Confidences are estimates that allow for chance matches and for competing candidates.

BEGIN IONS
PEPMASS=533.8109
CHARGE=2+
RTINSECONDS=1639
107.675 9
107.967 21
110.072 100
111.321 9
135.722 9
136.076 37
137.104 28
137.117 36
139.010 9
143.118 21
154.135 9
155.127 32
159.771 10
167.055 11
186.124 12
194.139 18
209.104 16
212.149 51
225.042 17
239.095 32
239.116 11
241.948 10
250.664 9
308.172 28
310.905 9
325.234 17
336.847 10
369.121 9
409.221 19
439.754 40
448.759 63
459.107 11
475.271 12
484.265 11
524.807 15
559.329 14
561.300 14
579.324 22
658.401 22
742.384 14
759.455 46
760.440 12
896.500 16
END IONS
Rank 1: VAHTVAYLGK[+8.0142]
Confidence: secure
Formula: C43[13C]6H79N11[15N]2O13
Theoretical neutral mass: 1065.6062 Da
Mass error: +1.0 ppm
Cleavages seen: 8 of 9
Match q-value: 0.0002
Taxon: Homo sapiens
Ion assignments: y1 = 155.13, y2 = 212.15, y3 = 325.23, y5 = 559.33, y6 = 658.40, y7 = 759.46, y8 = 896.50, y8 2+ = 448.76, b3 = 308.17, b4 = 409.22, b6 = 579.32, b7 = 742.38, y1-H2O = 137.12, y2-H2O = 194.14, y8-H2O 2+ = 439.75, y9-H2O 2+ = 475.27, a2 = 143.12, precursor-H2O 2+ = 524.81, internal-AH = 209.10, internal-HT = 239.12, imm(H) = 110.07, imm(Y) = 136.08

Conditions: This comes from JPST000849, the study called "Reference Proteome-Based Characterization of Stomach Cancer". The sample under study is from Homo sapiens. Sample conditions: strain: SNU-1; material: cells; health: stomach cancer; fraction: fraction 7. Peptides were generated by digestion with trypsin. These are HCD spectra acquired on Q Exactive.